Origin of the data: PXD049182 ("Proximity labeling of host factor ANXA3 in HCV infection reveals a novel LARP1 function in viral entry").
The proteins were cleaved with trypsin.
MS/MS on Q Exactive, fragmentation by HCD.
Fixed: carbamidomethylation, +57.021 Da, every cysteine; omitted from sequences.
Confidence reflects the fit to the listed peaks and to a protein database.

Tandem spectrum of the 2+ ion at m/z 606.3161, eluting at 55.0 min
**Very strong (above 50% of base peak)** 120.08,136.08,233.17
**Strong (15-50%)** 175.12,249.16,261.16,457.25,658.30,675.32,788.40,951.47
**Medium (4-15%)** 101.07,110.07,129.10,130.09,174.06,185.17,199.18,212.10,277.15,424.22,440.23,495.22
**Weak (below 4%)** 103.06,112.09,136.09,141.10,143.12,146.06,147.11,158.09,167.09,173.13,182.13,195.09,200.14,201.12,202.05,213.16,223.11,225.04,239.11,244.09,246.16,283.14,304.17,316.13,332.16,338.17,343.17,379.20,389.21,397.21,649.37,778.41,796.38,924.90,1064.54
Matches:
- FLYIW[Dioxidation]PNAR: probable, 90%
Mods: dioxidation on W5; Elemental formula: C59H82N14O14; Precursor error: +3.4 ppm; Explained intensity: 86%; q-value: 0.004; Protein: Methylcrotonoyl-CoA carboxylase beta chain, mitochondrial (MCCC2, Q9HCC0); Residues: 461-469
Labelled peaks:
Imm-R-17: 112.09
Imm-F: 120.08
Imm-Y: 136.08
y1-17: 158.09
y1: 175.12
int(PN): 212.10
a2: 233.17
y2: 246.16
int(LY-28): 249.16
b2: 261.16
int(LY): 277.15
int(PNA): 283.14
int(IW[Dioxidation]-28): 304.17
int(W[Dioxidation]P): 316.13
int(IW[Dioxidation]): 332.16
y5(2+): 338.17
y3-17: 343.17
b3: 424.22
y4-17: 440.23
y4: 457.25
int(YIW[Dioxidation]): 495.22
y5-17: 658.30
y5: 675.32
y6: 788.40
y7: 951.47